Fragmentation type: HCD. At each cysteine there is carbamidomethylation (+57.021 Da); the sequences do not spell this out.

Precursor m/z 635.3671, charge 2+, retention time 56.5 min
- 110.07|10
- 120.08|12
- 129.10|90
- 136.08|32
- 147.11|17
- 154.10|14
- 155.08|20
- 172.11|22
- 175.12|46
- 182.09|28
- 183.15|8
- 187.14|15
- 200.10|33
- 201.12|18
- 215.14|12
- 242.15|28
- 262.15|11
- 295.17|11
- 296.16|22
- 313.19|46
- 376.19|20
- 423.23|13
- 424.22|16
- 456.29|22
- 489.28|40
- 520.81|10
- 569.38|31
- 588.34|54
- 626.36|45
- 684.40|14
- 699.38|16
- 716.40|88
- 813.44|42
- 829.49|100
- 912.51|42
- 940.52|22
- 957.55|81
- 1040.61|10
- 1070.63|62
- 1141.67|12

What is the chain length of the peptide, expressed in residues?
Its length is 11 residues.

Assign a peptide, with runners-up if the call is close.
QALQLQVLNSR, 99%

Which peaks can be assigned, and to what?
175.12 y1, 262.15 y2, 376.19 y3, 489.28 y4, 588.34 y5, 716.40 y6, 829.49 y7, 957.55 y8, 1070.63 y9, 1141.67 y10, 200.10 b2, 313.19 b3, 699.38 y6-NH3, 940.52 y8-NH3, 182.09 b2-H2O, 295.17 b3-H2O, 296.16 b3-NH3, 423.23 b4-H2O, 424.22 b4-NH3, 172.11 a2, 626.36 prec-H2O 2+, 242.15 internal LQ